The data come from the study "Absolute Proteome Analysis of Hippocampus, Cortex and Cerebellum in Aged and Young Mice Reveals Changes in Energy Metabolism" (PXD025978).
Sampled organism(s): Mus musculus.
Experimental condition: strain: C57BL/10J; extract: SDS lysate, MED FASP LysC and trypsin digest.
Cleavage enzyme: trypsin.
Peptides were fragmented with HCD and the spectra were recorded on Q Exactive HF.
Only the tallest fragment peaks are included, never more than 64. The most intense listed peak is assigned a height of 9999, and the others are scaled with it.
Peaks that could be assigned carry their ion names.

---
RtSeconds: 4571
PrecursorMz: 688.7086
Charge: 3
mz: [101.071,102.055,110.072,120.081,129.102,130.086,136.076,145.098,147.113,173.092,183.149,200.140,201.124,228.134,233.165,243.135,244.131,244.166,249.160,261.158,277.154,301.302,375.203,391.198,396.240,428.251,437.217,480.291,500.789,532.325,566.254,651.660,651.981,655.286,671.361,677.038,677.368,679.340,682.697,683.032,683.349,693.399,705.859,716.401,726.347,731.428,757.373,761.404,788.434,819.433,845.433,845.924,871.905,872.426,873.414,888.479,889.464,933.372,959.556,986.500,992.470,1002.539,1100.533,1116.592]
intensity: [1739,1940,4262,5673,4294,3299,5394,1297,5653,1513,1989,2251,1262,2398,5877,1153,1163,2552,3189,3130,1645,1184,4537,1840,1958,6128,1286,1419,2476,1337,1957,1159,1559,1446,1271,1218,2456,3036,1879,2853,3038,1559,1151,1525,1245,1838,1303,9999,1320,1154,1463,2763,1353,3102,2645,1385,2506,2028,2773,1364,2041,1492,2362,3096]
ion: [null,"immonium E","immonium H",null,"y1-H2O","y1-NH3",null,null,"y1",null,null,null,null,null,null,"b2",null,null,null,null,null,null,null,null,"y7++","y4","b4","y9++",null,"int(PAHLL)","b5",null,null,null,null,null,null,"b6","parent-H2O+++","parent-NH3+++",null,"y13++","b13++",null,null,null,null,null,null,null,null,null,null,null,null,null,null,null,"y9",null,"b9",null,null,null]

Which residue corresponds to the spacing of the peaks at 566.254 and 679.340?
The gap amounts to 113.086; the matching residue is leucine or isoleucine (L/I) at residue mass 113.084.

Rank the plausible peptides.
- LEGHELPSELPAHLLPPSK - 0.99
Probable co-eluting peptide: FINLQPSTLTDK [z=2] - 261.16 b2; 375.20 b3; 761.40 y7; 889.46 y8; 1116.59 y10